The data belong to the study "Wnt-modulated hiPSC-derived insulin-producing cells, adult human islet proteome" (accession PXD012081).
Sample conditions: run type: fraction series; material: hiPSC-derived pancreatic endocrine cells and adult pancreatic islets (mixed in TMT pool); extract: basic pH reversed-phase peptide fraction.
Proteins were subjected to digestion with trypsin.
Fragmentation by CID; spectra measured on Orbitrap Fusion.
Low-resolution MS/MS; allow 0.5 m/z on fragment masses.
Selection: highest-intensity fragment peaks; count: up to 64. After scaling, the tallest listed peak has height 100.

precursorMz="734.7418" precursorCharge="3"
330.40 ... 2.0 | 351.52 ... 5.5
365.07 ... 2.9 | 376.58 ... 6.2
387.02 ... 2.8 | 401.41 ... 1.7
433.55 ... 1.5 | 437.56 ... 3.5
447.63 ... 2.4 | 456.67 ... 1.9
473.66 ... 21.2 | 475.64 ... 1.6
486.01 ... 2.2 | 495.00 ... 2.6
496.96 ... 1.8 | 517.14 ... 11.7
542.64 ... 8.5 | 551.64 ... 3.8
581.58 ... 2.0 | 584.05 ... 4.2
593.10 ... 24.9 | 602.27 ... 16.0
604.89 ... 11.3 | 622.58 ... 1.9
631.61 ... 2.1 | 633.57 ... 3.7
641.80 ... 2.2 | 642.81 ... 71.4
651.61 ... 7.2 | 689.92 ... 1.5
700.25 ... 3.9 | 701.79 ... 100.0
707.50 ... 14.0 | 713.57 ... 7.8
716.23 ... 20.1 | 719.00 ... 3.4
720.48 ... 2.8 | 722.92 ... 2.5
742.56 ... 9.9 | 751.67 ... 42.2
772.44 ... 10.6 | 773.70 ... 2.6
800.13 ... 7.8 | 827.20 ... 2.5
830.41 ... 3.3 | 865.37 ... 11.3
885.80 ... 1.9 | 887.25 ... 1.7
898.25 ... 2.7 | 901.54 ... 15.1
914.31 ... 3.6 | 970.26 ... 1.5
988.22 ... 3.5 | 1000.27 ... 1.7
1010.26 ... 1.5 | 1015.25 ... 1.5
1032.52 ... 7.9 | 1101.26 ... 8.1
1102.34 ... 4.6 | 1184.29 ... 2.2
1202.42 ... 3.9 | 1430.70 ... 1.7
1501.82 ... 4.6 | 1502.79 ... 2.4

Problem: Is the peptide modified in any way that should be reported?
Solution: Affirmative: a TMT 6/10/11-plex tag on the N-terminus and a TMT 6/10/11-plex tag on K17.

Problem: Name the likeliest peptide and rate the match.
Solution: [TMT6plex]-SSLSPEGTLTVEAPMPK[TMT6plex]
Conf.: 0.99

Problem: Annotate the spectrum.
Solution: 701.79 y4 | 772.44 y5 +A | 901.54 y6 +E | 517.14 b3 +[TMT6plex]-SSL | 830.41 b6 +SPE | 495.00 b8^2 +GT | 602.27 b10^2 +LT | 651.61 b11^2 +V | 1430.70 b12 +E | 716.23 b12^2 | 865.37 b15^2 +APM | 486.01 b8-18^2 | 593.10 b10-18^2 | 642.81 b11-18^2 | 742.56 b13-18^2 or y12-18^2 | 751.67 y12^2 or b13^2